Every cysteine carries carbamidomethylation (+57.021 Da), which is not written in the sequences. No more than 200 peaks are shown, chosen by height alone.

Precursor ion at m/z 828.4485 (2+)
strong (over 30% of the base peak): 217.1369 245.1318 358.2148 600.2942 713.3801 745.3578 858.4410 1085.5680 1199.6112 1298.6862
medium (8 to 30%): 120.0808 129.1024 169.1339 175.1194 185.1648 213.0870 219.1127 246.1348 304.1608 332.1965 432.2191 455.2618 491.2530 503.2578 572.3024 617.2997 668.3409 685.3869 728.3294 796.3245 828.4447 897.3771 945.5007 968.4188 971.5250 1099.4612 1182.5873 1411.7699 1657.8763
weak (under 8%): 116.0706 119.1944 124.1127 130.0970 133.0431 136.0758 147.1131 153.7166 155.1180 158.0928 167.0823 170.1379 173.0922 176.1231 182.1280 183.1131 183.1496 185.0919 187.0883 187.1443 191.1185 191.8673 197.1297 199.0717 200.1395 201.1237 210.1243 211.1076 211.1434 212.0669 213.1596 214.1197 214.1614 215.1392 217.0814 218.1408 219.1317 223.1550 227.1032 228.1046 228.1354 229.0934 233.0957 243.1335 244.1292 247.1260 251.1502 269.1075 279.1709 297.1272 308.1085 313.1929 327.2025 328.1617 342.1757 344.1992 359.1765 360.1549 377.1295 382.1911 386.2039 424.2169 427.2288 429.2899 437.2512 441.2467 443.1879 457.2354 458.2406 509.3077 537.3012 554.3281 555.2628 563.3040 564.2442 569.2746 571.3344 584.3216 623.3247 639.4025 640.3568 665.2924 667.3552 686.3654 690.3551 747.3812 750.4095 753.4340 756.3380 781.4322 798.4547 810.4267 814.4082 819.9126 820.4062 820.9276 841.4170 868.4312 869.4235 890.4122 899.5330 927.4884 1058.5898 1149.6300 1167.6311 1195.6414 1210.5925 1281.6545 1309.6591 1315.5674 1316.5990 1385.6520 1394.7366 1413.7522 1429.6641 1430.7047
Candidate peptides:
1. IMLVNNILQNAQER, almost certain, 99%
Chemical formula: C70H122N22O22S | Monoisotopic mass: 1654.8825 Da | Intensity explained: 60% | Backbone bonds with an ion: 12 of 13 | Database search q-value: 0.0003 | Measured neutral mass: 1654.882 Da | Order taken from the database: I1-M2
Marked peaks: 175.1194 y1+, 304.1608 y2+, 432.2191 y3+, 503.2578 y4+, 617.2997 y5+, 745.3578 y6+, 858.4410 y7+, 971.5250 y8+, 1085.5680 y9+, 1199.6112 y10+, 1298.6862 y11+, 1411.7699 y12+, 245.1318 b2+, 358.2148 b3+, 798.4547 b7+, 158.0928 y1-NH3+, 728.3294 y6-NH3+, 841.4170 y7-NH3+, 1182.5873 y10-NH3+, 1281.6545 y11-NH3+, 1394.7366 y12-NH3+, 667.3552 b6-H2O+, 668.3409 b6-NH3+, 781.4322 b7-NH3+, 217.1369 a2+, 828.4447 parent++, 185.1648 internal LV-CO, 200.1395 internal NI-CO, 213.1596 internal LV, 214.1197 internal VN, 228.1354 internal NI, 229.0934 internal NN, 327.2025 internal LVN, 328.1617 internal VNN, 342.1757 internal NNI, 344.1992 internal MLV, 427.2288 internal LQNA, 441.2467 internal LVNN, 443.1879 internal NAQE, 455.2618 internal NNIL, 458.2406 internal MLVN, 176.1231 y1+ M+1, 214.1614 internal LV M+1, 218.1408 a2+ M+1, 246.1348 b2+ M+1

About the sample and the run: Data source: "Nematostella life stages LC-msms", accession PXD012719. The sample is from Nematostella vectensis. Digestion enzyme: trypsin. Run on Q Exactive. Note that fragments of known charge are reported as if singly charged.